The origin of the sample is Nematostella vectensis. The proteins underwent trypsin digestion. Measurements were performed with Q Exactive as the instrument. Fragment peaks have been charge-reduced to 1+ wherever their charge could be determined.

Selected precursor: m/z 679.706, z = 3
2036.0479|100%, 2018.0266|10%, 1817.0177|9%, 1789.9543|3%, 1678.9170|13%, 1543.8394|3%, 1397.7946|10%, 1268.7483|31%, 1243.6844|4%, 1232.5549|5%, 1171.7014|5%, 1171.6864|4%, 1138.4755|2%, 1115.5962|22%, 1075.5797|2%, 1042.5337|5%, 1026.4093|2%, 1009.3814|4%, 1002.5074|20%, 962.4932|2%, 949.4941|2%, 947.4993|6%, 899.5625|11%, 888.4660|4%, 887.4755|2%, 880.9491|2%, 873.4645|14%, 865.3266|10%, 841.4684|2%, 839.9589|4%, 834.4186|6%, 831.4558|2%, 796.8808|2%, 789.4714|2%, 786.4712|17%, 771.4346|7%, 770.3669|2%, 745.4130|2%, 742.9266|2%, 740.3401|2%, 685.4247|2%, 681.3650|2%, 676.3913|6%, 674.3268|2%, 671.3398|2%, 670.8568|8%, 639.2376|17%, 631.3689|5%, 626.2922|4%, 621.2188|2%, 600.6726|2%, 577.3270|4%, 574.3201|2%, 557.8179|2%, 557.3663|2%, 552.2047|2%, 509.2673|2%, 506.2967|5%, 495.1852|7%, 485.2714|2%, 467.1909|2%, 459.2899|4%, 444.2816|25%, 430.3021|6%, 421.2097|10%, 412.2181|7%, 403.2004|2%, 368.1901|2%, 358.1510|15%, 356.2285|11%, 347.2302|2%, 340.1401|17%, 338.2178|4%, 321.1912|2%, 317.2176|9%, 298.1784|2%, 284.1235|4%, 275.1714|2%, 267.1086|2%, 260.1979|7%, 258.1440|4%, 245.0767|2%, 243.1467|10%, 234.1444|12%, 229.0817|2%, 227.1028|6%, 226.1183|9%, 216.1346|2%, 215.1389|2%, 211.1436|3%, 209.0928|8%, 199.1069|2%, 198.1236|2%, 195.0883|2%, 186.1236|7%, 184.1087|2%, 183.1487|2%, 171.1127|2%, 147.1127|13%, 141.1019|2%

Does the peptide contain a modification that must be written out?
Modifications to report: none.

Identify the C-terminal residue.
Lysine, K.

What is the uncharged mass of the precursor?
From (m/z − 1.00728) × 3 we get 2036.096 Da.

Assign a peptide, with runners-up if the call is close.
{"GYHPEGKPPATLIVTSELK": "very high"}

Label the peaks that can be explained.
y1 at 147.1127, y2 at 260.1979, b3-H2O at 340.1401, b3 at 358.1510, y6 at 676.3913, b13++ at 681.3650, y7 at 789.4714, b17-NH3++ at 880.9491, y11 at 1171.6864, y12 at 1268.7483, b15-H2O at 1543.8394, y17 at 1817.0177

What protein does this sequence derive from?
Right handed beta helix domain-containing protein (NEMVEDRAFT_v1g170503, A7SGU4), residues 275 to 293.

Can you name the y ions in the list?
y1, y2, y6, y7, y11, y12 and y17.

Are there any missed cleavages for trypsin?
There are none.